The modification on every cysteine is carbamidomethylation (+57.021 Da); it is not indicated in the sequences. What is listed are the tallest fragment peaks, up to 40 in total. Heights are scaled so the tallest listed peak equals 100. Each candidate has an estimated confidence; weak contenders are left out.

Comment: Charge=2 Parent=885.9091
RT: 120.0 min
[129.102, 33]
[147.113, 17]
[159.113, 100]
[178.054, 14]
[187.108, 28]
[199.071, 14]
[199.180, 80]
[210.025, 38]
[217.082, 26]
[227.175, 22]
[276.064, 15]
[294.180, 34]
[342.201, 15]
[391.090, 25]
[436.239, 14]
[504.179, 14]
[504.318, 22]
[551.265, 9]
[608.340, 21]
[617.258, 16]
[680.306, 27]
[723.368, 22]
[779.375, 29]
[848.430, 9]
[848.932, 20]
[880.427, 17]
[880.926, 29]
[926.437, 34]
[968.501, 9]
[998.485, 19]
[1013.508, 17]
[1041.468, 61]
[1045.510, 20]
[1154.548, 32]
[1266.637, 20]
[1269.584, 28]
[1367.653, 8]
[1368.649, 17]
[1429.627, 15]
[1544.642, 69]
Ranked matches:
- LIDCDIDFVEDTTSK [high, 99%]
Modifications: only the fixed ones | Matched intensity: 55% | Bond coverage: 11 of 14 | Observed mass: 1769.804 Da | Peptide ends: one end was not made by the enzyme | Order taken from the database: T12-S14
Interpreted peaks:
[129.102, 33] "y1-H2O"
[147.113, 17] "y1"
[159.113, 100] "unknown"
[178.054, 14] "unknown"
[187.108, 28] "unknown"
[199.071, 14] "int. DT-H2O"
[199.180, 80] "a2"
[210.025, 38] "unknown"
[217.082, 26] "int. DT"
[227.175, 22] "b2"
[276.064, 15] "int. DC"
[294.180, 34] "unknown"
[342.201, 15] "b3"
[391.090, 25] "int. DCD"
[436.239, 14] "y4"
[504.179, 14] "unknown"
[504.318, 22] "unknown"
[551.265, 9] "y5"
[608.340, 21] "unknown"
[617.258, 16] "b5"
[680.306, 27] "y6"
[723.368, 22] "unknown"
[779.375, 29] "y7"
[848.430, 9] "unknown"
[848.932, 20] "unknown"
[880.427, 17] "unknown"
[880.926, 29] "unknown"
[926.437, 34] "y8"
[968.501, 9] "unknown"
[998.485, 19] "unknown"
[1013.508, 17] "unknown"
[1041.468, 61] "y9"
[1045.510, 20] "unknown"
[1154.548, 32] "y10"
[1266.637, 20] "unknown"
[1269.584, 28] "y11"
[1367.653, 8] "unknown"
[1368.649, 17] "unknown"
[1429.627, 15] "y12"
[1544.642, 69] "y13"

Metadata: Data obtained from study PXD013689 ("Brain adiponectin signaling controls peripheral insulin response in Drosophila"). Source organism: Drosophila melanogaster. The sample: material: whole larvae lysate; extract: anti-Myc immunoprecipitation. Enzymatic digestion was performed using trypsin. The spectra were recorded on Q Exactive.